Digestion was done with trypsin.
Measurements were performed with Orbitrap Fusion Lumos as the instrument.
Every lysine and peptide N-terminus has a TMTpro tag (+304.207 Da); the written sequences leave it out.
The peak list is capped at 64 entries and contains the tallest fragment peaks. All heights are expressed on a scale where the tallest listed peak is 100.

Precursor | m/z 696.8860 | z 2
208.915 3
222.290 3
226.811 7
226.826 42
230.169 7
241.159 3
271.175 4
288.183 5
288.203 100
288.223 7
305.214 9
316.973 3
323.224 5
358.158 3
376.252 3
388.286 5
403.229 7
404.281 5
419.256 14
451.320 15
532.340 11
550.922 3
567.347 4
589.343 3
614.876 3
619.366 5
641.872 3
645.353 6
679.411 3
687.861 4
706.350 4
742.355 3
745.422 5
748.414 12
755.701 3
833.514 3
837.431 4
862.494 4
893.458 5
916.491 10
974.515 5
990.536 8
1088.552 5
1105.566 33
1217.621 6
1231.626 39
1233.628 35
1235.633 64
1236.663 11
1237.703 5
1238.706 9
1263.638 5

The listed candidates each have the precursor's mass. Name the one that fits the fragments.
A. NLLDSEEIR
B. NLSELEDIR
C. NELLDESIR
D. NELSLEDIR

The answer is B. How many b and y ions does each candidate match? 5 for A, 10 for B, 4 for C and 8 for D.

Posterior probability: 0.99
Ions assigned: 288.203: y2 +IR, 403.229: y3 +D, 645.353: y5 +LE, 974.515: y8 +LSE, 419.256: b1 +N, 532.340: b2 +L, 619.366: b3 +S, 748.414: b4 +E, 990.536: b6 +LE, 1105.566: b7 +D, 271.175: y2-NH3, 358.158: LED internal, 305.214: whole tag